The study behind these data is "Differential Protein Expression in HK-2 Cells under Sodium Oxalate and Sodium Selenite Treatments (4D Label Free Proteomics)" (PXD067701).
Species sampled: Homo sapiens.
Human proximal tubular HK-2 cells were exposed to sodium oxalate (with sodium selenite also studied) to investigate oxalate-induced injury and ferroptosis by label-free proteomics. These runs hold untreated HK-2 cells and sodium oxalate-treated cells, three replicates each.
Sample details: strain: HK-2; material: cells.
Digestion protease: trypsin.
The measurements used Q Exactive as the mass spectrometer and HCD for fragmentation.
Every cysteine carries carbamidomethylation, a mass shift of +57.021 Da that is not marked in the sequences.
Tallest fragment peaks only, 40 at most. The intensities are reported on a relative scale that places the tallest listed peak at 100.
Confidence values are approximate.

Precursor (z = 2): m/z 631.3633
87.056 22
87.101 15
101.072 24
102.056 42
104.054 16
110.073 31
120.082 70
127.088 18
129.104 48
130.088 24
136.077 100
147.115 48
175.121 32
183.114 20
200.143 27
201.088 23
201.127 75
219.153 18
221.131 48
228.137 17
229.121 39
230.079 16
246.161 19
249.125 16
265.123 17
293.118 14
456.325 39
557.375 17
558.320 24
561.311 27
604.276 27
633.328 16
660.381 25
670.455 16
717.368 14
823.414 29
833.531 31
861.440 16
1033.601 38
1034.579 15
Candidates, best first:
- EVAEYLTPVLK (confident, 99%)
Modified residues: none
Molecular formula: C59H96N12O18
Precursor mass error: +12.3 ppm
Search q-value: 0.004
Precursor neutral mass: 1260.712 Da
Termini: one end was not made by the enzyme
Peak labels: [(102.056, "a1"), (129.104, "y1-H2O"), (130.088, "y1-NH3"), (136.077, "Y immonium"), (147.115, "y1"), (201.127, "a2"), (229.121, "b2"), (456.325, "y4"), (557.375, "y5"), (558.320, "y10-NH3^2+"), (670.455, "y6"), (833.531, "y7"), (1033.601, "y9")]